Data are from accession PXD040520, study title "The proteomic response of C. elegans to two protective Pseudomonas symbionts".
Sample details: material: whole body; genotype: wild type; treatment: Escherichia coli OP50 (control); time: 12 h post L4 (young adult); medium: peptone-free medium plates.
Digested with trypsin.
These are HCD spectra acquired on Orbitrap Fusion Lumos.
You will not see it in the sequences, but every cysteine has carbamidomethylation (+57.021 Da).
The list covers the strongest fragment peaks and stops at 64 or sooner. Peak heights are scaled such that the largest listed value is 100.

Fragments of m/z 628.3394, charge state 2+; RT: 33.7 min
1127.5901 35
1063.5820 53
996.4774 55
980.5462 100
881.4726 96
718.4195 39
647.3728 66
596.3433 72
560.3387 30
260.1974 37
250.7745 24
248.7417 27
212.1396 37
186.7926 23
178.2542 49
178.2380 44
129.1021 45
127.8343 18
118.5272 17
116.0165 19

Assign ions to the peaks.
y(2) +IK (260.1974), y(6) (560.3387), y(7) +S (647.3728), y(8) +A (718.4195), y(9) +Y (881.4726), y(10) +V (980.5462), y(11) +M(+15.99) (1127.5901), b(10) (996.4774), y(1)-H2O (129.1021), y(11)-CH4SO (1063.5820), b(2)-CH4SO (212.1396), p-CH4SO²⁺ (596.3433)

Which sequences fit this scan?
- KM(+15.99)VYASSAAAIK (prob. 0.99)

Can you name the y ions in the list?
y2, y6, y7, y8, y9, y10 and y11.

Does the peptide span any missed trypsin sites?
The missed-cleavage count is 1, with no cut after K1.

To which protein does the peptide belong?
Actin-depolymerizing factor 1, isoforms a/b (F53E2.2, Q07750), residues 119 to 130.

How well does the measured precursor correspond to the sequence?
m/z calculated: 628.3394. Resulting error: 0.0 ppm.